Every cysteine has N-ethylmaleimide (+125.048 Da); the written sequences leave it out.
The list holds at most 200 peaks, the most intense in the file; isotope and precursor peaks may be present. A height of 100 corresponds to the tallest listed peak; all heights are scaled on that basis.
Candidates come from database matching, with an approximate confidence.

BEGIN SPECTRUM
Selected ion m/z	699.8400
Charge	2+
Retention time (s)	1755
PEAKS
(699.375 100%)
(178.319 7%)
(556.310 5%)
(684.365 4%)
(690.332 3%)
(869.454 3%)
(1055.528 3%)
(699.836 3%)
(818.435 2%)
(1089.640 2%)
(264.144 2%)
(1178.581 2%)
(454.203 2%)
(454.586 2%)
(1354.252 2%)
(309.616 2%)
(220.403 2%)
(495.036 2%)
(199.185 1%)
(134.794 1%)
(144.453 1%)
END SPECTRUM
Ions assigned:
556.31,y5
684.37,y7 +GA
869.45,y9 +GQ
1055.53,y10 +W
Match: SAGGAWGQGAPSQPK (confidence 90%)
Mods: none | Elemental formula: C60H91N19O20 | Monoisotopic mass: 1397.6688 Da | Precursor mass error: -2.4 ppm | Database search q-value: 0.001 | Protein: Uncharacterized protein (AAT19DRAFT_14260, A0A2T0AB54) | Position in protein: 44-58 | Neutral mass: 1397.665 Da | Peptide ends: one end was not made by the enzyme | Order not shown by the fragments: S1-A5, G7-Q8, G9-A10, P11-K15

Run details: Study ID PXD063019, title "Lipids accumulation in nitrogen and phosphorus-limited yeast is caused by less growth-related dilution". Species in the dataset: Yarrowia lipolytica and Rhodotorula toruloides. Conditions of this sample: strain: IFO0880; material: cells; method: label-free data-dependent acquisition, Orbitrap Fusion Lumos. Protein cleavage by trypsin. Precursors were fragmented using HCD.